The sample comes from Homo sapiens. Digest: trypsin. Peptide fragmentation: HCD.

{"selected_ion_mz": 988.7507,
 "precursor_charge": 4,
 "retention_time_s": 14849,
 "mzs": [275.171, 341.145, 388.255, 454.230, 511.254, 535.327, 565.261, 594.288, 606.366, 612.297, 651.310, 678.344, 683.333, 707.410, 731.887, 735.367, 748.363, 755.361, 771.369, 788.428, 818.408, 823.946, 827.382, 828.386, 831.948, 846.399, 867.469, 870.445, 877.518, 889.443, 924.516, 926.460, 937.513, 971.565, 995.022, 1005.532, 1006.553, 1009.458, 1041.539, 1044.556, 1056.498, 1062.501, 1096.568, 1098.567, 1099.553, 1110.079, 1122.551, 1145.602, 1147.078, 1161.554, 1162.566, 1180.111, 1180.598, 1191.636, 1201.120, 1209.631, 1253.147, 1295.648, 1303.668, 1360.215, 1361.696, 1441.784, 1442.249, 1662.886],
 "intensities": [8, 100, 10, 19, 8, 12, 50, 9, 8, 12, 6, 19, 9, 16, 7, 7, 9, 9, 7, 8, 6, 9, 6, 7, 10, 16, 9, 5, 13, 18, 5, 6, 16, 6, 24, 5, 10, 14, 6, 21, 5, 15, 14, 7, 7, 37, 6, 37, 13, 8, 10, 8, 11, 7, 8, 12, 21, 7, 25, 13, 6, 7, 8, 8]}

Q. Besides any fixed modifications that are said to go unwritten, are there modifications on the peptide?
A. Yes. To report: cyclisation to pyroglutamate on the N-terminus.

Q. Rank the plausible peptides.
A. (pyro)-QLPQDLGTAYYLTSQAMVDNLALRDGQEGITAFLQK
Est. probability: 99%

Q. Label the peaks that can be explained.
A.
mz,ion
275.171,y2
341.145,int(PQD)
388.255,y3
454.230,int(LPQD)
511.254,int(AYYL)
535.327,y4
565.261,b5
606.366,y5
612.297,int(PQDLGT)
678.344,b6
707.410,y6
731.887,y13 2+
735.367,b7
788.428,y14 2+
818.408,b8-H2O
823.946,y15 2+
877.518,y8
889.443,b9-H2O
937.513,y17 2+
995.022,y18 2+
1006.553,y9
1044.556,y19 2+
1110.079,y20 2+
1145.602,y21 2+
1191.636,y11
1201.120,y22-NH3 2+
1209.631,y22 2+
1253.147,y23 2+
1303.668,y24 2+
1360.215,y25 2+
Apparently also in the isolation window: SPLDGAMVVAASSVQGFSTVWQGLEC(cam)AAK (3+, m/z 989.48): y7 748.363, b8 771.369, b9 870.445, y9 1062.501, b12 1099.553